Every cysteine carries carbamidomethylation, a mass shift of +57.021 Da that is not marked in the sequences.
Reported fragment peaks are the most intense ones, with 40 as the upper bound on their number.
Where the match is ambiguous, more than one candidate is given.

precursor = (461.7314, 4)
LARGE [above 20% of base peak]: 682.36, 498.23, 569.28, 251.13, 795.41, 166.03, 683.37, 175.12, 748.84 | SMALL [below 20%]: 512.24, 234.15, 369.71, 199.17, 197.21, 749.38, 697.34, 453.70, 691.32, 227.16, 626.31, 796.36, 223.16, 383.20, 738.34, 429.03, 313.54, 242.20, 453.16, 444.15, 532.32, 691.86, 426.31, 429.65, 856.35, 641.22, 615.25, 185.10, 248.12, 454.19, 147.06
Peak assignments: 175.12 y1 +R | 383.20 y3 +AH | 512.24 y4 +E | 641.22 y5 +E | 738.34 y6 +P | 691.32 y12^2 | 748.84 y13^2 +D | 251.13 b2 +IH | 453.70 b8^2 | 682.36 y12-H2O^2 | 223.16 a2 | 369.71 y6^2 or b10^3
ID: IHPDTGRELSPEEAHR (confidence 99%)
Elemental formula: C77H122N26O27
Monoisotopic mass: 1842.8973 Da
Precursor error: -0.4 ppm
Intensity explained: 39%
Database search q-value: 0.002
Precursor neutral mass: 1842.896 Da
Residues whose order the peaks leave open: I1-H2, T5-E8, L9-S10, A14-H15

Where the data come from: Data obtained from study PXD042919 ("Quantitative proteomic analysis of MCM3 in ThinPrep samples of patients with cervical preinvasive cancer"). Sample: Homo sapiens. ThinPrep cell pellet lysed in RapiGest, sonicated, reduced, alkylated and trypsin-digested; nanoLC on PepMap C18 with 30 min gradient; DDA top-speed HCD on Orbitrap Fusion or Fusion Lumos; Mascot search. Recorded for this sample: material: cervical cytology cells (ThinPrep liquid-based sample); method: Orbitrap Fusion Lumos, DDA. The protease used was trypsin. Fragment tolerance: 0.5 m/z.